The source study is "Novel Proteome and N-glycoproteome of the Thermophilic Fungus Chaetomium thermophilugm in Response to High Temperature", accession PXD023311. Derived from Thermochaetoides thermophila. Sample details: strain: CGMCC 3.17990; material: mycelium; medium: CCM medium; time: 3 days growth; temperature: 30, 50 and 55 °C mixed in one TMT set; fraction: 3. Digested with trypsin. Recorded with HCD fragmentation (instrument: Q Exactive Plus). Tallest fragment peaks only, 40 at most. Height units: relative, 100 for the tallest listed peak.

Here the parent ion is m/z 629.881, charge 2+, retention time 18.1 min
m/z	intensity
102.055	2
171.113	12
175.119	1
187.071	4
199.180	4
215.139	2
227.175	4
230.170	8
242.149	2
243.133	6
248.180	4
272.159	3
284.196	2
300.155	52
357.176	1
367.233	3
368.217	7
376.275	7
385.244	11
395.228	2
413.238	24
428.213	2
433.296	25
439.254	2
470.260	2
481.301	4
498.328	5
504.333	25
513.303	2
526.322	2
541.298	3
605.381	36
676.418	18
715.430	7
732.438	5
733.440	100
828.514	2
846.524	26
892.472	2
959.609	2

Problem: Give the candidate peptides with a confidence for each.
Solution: LGELIGATAGK[TMT6plex], probability 99%

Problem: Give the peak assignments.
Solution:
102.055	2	imm. E
171.113	12	b2
175.119	1	unassigned
187.071	4	internal GE
199.180	4	internal LI-CO
215.139	2	internal EL-CO
227.175	4	internal LI
230.170	8	tag ion
242.149	2	internal IGA
243.133	6	internal EL
248.180	4	unassigned
272.159	3	a3
284.196	2	internal LIG
300.155	52	b3
357.176	1	unassigned
367.233	3	unassigned
368.217	7	unassigned
376.275	7	y1
385.244	11	a4
395.228	2	b4-H2O
413.238	24	b4
428.213	2	unassigned
433.296	25	y2
439.254	2	unassigned
470.260	2	unassigned
481.301	4	unassigned
498.328	5	a5
504.333	25	y3
513.303	2	unassigned
526.322	2	b5
541.298	3	unassigned
605.381	36	y4
676.418	18	y5
715.430	7	y6-H2O
732.438	5	unassigned
733.440	100	y6
828.514	2	y7-H2O
846.524	26	y7
892.472	2	unassigned
959.609	2	y8